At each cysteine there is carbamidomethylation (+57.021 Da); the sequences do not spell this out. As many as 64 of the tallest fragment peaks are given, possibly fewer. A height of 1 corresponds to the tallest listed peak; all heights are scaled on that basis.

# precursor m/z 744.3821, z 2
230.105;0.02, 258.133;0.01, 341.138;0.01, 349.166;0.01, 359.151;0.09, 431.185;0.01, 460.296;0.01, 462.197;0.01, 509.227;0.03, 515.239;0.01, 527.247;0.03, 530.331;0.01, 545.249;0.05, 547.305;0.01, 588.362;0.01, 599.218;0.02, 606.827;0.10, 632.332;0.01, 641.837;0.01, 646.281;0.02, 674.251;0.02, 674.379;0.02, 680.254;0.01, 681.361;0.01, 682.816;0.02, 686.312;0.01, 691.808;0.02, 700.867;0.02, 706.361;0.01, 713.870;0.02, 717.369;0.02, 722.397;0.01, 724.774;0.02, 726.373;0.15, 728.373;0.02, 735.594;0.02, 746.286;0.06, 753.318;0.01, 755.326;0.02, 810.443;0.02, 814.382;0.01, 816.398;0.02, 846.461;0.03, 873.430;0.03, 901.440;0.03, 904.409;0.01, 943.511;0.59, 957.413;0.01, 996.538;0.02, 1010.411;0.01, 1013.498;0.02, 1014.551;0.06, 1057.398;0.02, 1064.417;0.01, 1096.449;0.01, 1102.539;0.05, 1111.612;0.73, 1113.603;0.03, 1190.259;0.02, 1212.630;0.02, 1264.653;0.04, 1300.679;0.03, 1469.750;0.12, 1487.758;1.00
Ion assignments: y6 530.331, y8 674.379, y10 846.461, y11 943.511, y12 1014.551, y13 1111.612, y14^2 606.827, y16^2 700.867, b6 545.249, b9 814.382, y12-18 996.538, y13-18^2 547.305, y15-17^2 641.837, b4-18 359.151, b6-18 527.247, parent 1487.758
Sequence: STSTPAPTASGAAAGLK (prob. 0.99)
Modified residues: none; Elemental formula: C62H106N18O24; Calculated monoisotopic mass: 1486.7627 Da; Precursor mass error: -8.8 ppm; Intensity explained: 71%; Bonds covered: 8 of 16; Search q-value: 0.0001

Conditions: The sample material stems from Periconia digitata. Sample conditions: strain: Y3 (CNCM I-4278); material: mycelium. The digesting enzyme was trypsin. The data come from timsTOF Pro.